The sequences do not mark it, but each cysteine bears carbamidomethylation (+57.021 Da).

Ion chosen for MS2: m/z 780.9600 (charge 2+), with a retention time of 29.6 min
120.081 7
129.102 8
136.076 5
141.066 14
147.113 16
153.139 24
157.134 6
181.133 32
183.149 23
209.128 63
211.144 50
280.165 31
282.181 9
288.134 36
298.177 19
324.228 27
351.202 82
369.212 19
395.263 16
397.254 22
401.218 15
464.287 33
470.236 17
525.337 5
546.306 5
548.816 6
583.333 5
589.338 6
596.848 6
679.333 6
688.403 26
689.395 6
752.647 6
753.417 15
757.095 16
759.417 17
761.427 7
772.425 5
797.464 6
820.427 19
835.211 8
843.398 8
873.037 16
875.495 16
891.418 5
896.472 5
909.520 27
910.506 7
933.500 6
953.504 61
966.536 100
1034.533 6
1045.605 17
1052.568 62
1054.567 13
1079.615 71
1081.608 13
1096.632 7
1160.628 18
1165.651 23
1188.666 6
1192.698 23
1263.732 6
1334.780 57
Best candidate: [Acetyl]-LAAAILGGVDQIHIK (high, 99%)
Monoisotopic mass: 1559.9035 Da | Matched intensity: 46% | Precursor neutral mass: 1559.905 Da | Order not shown by the fragments: L1-A2, G8-V9, D10-I12, H13-I14
Ions assigned: y1-H2O 129.102, y1 147.113, b2-H2O 209.128, b3-H2O 280.165, b3 298.177, b4-H2O 351.202, b4 369.212, y3 397.254, b5-H2O 464.287, y11 2+ 596.848, y6 753.417, y8 909.520, y9 966.536, b11-NH3 1034.533, y10 1079.615, y11 1192.698, y12 1263.732, y13 1334.780

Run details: Sample organism: Homo sapiens. The sample: run type: fraction series; strain: HEK293; material: cells; fraction: 20. Protein digestion was performed with trypsin. MS2 fragmentation method: HCD.